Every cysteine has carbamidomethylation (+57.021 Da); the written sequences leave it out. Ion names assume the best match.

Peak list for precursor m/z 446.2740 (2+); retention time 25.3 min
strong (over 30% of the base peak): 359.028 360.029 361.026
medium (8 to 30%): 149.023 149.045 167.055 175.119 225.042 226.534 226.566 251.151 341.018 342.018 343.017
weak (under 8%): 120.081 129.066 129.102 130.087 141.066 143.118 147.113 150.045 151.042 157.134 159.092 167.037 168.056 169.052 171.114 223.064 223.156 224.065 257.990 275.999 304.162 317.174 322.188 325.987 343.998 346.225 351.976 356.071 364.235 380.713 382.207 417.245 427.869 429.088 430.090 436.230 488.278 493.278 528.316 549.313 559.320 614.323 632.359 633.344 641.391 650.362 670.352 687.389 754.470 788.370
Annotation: 147.11 (y1 +K); 528.32 (y5); 641.39 (y6 +L); 754.47 (y7 +L); 251.15 (b2 +HL); 364.24 (b3 +L); 632.36 (b6 +PNG); 129.10 (y1-H2O); 130.09 (y1-NH3); 346.23 (b3-H2O); 223.16 (a2)
Hits:
1) HLLPNGLK | fairly confident, 90%
Modified residues: none
Theoretical neutral mass: 890.5338 Da
Share of listed intensity explained: 9%
Precursor neutral mass: 890.533 Da

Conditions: Organism of origin: Fomitopsis pinicola. Enzymatic digestion was performed using trypsin. Measured on Orbitrap Exploris 480.